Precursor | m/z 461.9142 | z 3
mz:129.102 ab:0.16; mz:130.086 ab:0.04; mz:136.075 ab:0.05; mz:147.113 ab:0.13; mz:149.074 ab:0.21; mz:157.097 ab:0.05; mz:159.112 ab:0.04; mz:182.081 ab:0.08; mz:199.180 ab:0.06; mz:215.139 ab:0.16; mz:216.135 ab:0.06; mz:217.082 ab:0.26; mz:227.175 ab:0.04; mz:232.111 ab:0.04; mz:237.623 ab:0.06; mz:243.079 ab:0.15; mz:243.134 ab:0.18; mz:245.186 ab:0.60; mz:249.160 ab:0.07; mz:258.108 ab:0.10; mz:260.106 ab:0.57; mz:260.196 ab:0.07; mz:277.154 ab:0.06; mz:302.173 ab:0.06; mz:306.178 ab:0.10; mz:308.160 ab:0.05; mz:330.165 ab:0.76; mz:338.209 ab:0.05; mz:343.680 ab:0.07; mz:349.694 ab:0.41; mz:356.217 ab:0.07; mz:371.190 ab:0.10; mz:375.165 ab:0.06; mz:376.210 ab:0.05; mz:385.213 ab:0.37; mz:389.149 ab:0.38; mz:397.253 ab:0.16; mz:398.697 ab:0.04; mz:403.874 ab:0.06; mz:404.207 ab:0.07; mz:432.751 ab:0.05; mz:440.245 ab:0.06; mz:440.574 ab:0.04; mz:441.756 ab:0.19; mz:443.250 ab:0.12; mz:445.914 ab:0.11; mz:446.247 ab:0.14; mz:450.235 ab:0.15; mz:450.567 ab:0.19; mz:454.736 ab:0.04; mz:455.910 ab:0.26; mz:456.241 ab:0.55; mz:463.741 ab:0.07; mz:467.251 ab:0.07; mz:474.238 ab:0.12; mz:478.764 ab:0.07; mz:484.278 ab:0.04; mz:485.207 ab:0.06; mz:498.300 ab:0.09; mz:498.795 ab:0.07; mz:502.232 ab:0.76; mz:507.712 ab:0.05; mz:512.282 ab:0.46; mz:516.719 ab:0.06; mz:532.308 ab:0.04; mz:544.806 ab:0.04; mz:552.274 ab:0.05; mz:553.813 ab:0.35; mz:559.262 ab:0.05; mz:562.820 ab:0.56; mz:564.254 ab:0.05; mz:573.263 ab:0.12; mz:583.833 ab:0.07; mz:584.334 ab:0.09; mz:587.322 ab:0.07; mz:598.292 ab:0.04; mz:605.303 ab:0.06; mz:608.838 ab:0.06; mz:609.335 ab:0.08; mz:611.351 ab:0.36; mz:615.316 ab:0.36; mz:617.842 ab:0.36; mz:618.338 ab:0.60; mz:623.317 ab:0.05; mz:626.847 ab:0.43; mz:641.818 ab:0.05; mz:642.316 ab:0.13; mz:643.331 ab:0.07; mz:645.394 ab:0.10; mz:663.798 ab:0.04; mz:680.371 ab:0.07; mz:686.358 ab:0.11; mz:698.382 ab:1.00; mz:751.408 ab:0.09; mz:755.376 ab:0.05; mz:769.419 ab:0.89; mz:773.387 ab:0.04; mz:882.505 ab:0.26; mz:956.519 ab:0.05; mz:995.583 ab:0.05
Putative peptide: MQEIIASVDHIK, 0.99
Chemical formula: C60H102N16O19S | Error: -1.5 ppm
Peak identities: [(698.382, "y6"), (769.419, "y7"), (502.232, "b4"), (618.338, "y11-NH3(2+)"), (260.106, "b2"), (562.820, "y10(2+)"), (456.241, "parent-NH3(3+)"), (512.282, "y4"), (626.847, "y11(2+)"), (349.694, "y6(2+)"), (389.149, "b3"), (385.213, "y7(2+)"), (617.842, "y11-H2O(2+)"), (611.351, "y5"), (615.316, "b5"), (553.813, "y10-H2O(2+)"), (882.505, "y8"), (455.910, "parent-H2O(3+)"), (441.756, "y8(2+)"), (243.134, "EI internal"), (129.102, "y1-H2O"), (215.139, "EI-CO internal"), (397.253, "y3"), (243.079, "b2-NH3"), (147.113, "y1"), (474.238, "a4"), (686.358, "b6"), (258.108, "QE internal"), (371.190, "QEI internal"), (306.178, "y5(2+)"), (498.300, "y9(2+)"), (751.408, "y7-H2O"), (356.217, "EII internal"), (587.322, "a5"), (260.196, "y2"), (680.371, "y6-H2O"), (485.207, "b4-NH3"), (199.180, "II-CO internal"), (338.209, "EII-H2O internal"), (376.210, "y7-H2O(2+)"), (755.376, "b7-H2O"), (432.751, "y8-H2O(2+)"), (995.583, "y9"), (773.387, "b7"), (598.292, "b5-NH3"), (130.086, "y1-NH3"), (227.175, "II internal"), (484.278, "QEII internal"), (232.111, "a2")]

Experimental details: Recorded for this sample: run type: standard. For these spectra the fragmentation method was HCD. Source: synthetic peptides.